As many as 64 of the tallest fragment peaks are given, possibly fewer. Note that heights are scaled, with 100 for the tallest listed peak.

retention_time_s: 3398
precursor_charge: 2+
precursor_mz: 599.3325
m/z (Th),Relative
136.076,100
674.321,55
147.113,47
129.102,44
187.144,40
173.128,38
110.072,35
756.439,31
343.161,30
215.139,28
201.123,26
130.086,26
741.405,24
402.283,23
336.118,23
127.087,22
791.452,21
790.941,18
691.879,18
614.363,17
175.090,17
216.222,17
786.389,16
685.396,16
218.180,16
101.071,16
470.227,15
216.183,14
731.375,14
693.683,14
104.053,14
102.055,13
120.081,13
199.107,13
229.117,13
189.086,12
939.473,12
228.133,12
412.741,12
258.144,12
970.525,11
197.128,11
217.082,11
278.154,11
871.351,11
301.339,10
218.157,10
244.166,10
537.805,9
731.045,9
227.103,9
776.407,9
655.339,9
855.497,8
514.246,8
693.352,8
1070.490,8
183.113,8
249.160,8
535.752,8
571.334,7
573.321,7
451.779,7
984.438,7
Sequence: LNDVAAPDVRK
Conf.: very high
Runners-up: none in contention
PTMs: none | Molecular formula: C51H88N16O17 | Calculated monoisotopic mass: 1196.6513 Da | Mass error: -0.7 ppm | Cleavages seen: 7 of 10 | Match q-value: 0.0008 | Species: Mus musculus
Marked peaks:
147.113,y1+
402.283,y3+
614.363,y5+
685.396,y6+
756.439,y7+
855.497,y8+
970.525,y9+
228.133,b2+
343.161,b3+
129.102,y1-H2O+
130.086,y1-NH3+

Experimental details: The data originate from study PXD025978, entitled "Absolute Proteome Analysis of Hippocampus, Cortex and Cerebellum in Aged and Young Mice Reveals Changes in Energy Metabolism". This one is from Mus musculus. Experimental condition: strain: C57BL/10J; extract: SDS lysate, MED FASP LysC and trypsin digest. Digested with trypsin. MS instrument: Q Exactive HF | fragmentation: HCD.